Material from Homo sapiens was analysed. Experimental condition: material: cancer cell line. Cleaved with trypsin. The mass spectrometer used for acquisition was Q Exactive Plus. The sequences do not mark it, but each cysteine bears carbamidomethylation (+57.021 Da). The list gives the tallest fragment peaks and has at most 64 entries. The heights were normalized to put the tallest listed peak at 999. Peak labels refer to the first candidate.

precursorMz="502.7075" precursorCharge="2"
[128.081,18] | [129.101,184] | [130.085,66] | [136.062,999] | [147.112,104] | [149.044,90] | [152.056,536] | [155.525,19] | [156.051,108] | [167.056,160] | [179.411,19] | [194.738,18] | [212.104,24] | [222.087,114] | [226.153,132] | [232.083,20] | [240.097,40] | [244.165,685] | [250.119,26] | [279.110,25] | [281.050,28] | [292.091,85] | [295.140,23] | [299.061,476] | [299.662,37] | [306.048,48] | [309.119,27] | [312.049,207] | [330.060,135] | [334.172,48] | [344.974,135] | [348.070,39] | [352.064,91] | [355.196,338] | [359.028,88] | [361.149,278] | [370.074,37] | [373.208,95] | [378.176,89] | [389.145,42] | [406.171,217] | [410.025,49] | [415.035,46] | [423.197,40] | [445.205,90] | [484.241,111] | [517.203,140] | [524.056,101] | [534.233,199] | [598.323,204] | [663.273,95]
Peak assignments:
147.112 y1 +K
244.165 y2 +P
373.208 y3 +E
598.323 y5 +PQ
299.662 y5²⁺
240.097 b2 +[Gln->pyro-Glu]-QQ
129.101 y1-H2O
130.085 y1-NH3
226.153 y2-H2O
355.196 y3-H2O
484.241 y4-NH3
334.172 y6-H3PO4²⁺
222.087 b2-H2O
309.119 b3-H3PO4
406.171 b4-H3PO4
534.233 b5-H3PO4
663.273 b6-H3PO4
212.104 a2
Top hit: [Gln->pyro-Glu]-QQS[Phospho]PQEPK
ID confidence: secure, 99%
Mods: cyclisation to pyroglutamate on the N-terminus and phosphorylation on S3
Explained intensity: 39%
Species: Homo sapiens
Measured neutral mass: 1003.400 Da